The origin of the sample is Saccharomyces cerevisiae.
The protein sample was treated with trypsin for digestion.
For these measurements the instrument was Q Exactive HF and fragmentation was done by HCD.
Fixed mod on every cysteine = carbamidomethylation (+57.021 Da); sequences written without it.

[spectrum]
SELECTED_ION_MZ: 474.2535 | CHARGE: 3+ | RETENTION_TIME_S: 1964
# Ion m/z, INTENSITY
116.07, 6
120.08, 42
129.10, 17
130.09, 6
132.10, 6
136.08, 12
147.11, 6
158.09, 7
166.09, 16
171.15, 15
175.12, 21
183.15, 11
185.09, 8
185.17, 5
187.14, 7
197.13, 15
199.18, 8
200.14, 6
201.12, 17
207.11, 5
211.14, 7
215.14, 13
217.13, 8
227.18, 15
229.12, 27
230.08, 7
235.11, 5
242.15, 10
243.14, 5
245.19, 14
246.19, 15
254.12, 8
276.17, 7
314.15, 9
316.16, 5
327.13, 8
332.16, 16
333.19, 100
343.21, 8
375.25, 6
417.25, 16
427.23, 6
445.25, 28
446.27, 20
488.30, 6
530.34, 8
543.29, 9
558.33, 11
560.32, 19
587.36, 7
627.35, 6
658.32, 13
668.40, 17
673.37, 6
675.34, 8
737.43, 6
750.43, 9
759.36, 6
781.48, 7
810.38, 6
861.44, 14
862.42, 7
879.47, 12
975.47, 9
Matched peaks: y1 +R at 175.12 | y2 +T at 276.17 | y3 +G at 333.19 | y4 +I at 446.27 | y5 +N at 560.32 | b2 +IP at 211.14 | b4 +SF at 445.25 | b5 +L at 558.33 | b8 +STD at 861.44 | b9 +N at 975.47 | y1-NH3 at 158.09 | y3-NH3 at 316.16 | y5-NH3 at 543.29 | y6-NH3 at 658.32 | y7-NH3 at 759.36 | b4-H2O at 427.23 | b6-H2O at 627.35 | a2 at 183.15 | a4 at 417.25 | a5 at 530.34 | PS internal at 185.09 | LS internal at 201.12 | SF-CO internal at 207.11 | DN internal at 230.08 | SF internal at 235.11 | PSF internal at 332.16 | Imm-F at 120.08
Rank 1: IPSFLSTDNIGTR [very high, 99%]
Modified residues: none
Elemental formula: C62H101N17O21
Explained intensity: 54%
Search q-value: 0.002
Protein's organism: Saccharomyces cerevisiae